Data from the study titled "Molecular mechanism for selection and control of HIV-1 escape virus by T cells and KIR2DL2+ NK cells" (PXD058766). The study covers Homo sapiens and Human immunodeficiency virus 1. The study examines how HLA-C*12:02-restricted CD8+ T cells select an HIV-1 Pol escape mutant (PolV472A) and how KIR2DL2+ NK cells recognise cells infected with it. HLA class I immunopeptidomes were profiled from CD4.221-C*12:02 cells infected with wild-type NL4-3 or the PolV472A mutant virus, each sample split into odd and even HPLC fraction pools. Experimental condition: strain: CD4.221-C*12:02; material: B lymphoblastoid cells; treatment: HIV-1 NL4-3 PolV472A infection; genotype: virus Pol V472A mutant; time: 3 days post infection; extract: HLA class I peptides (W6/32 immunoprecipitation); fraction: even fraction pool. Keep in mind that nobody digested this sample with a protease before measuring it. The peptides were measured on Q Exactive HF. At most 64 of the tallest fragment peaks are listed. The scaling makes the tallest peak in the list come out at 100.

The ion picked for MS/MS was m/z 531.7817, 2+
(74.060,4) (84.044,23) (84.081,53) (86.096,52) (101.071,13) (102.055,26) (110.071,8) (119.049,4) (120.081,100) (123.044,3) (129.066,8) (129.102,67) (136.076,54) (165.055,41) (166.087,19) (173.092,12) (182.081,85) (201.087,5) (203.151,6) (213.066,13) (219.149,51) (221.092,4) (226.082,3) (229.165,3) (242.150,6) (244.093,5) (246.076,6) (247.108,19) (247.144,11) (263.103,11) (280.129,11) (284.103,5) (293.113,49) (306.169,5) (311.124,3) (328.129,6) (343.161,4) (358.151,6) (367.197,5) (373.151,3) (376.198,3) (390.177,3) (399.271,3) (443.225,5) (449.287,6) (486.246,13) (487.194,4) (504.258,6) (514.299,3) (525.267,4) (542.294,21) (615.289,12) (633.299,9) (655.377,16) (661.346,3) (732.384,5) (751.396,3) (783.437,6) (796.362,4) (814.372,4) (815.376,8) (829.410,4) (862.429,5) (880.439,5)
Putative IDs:
  KANEVLQNF	firm, 99%
Chemical formula: C47H75N13O15; Calculated mass: 1061.5506 Da; Precursor mass error: -1.6 ppm; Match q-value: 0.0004; Source protein: Guanylate-binding protein 4 (GBP4, Q96PP9); Observed mass: 1061.549 Da
Annotation: {"y1": 166.087, "y2": 280.129, "b4": 443.225, "b5": 542.294, "b6": 655.377, "b7": 783.437, "y2-NH3": 263.103, "y3-H2O": 390.177, "b5-NH3": 525.267, "a5": 514.299, "NEV internal": 343.161, "imm(E-H2O)": 84.044, "imm(K-NH3)": 84.081, "imm(L/I)": 86.096, "imm(Q)": 101.071, "imm(E)": 102.055, "imm(F)": 120.081}